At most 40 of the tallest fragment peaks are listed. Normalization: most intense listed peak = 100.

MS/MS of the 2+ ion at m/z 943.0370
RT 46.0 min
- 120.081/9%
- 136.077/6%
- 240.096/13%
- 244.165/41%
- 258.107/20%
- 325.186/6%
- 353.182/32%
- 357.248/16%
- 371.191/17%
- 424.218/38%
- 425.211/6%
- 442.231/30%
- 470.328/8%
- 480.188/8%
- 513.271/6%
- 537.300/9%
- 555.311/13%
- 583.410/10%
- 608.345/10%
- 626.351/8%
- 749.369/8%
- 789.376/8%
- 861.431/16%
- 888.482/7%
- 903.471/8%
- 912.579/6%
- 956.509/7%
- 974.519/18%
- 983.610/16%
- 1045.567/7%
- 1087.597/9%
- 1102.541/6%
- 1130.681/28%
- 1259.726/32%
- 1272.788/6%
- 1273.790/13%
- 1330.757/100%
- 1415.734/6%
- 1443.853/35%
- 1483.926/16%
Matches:
#1 EQLAIAEFAESLLIIPK - 0.99
Modifications: none
Mass error: -0.7 ppm
Matched intensity: 77%
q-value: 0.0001
Order not shown by the fragments: E1-Q2, S11-L12, P16-K17
Matched peaks:
y12: 1330.76
y2: 244.17
b4-H2O: 424.22
y13: 1443.85
y11: 1259.73
b3-H2O: 353.18
b4: 442.23
y10: 1130.68
b2: 258.11
b3: 371.19
y9: 983.61
y3: 357.25
b5: 555.31
b2-H2O: 240.10
y5: 583.41
b6-H2O: 608.35
imm. F: 120.08
b5-H2O: 537.30
b6: 626.35
y4: 470.33
b10: 1102.54
b13: 1415.73
y8: 912.58

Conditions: Sample organism: Actinidia chinensis. Recorded for this sample: material: extracellular vesicles from pollen; treatment: germinated pollen; medium: germination medium (10% sucrose, boric acid, calcium nitrate). The peptides result from digestion with trypsin. The data come from TripleTOF 6600.